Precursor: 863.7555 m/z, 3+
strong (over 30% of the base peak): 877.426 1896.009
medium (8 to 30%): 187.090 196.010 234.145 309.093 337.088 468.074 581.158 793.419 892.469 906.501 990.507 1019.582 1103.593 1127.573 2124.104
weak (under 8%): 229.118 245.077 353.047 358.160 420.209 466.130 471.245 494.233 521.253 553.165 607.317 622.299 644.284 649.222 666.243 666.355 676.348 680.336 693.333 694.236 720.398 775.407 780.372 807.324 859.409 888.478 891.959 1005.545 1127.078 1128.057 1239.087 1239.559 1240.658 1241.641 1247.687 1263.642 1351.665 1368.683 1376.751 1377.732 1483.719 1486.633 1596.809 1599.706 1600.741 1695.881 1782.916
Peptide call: LGADHPDTLTSMANLASTYRNQGR
Confidence: tentative, 45%
Competing matches: anything else - tentative, 55%
Interpreted peaks: 793.419 -> y6; 1782.916 -> y16; 891.959 -> y16(2+); 494.233 -> b5; 1239.559 -> b12; 229.118 -> y4-NH3(2+); 877.426 -> y7-NH3; 892.469 -> y16(2+) M+1

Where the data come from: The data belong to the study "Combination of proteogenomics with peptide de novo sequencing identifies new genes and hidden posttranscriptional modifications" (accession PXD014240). The biological material was derived from Sordaria macrospora. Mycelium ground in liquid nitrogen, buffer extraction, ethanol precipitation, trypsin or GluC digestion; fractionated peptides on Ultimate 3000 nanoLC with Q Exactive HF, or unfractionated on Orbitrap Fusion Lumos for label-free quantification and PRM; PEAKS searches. Conditions of this sample: strain: R19027 (wild type); genotype: wild type; genome: PRJNA391581; material: mycelium; time: 7 days; medium: BMM liquid medium; method: trypsin digestion, pH 8. Digest: trypsin.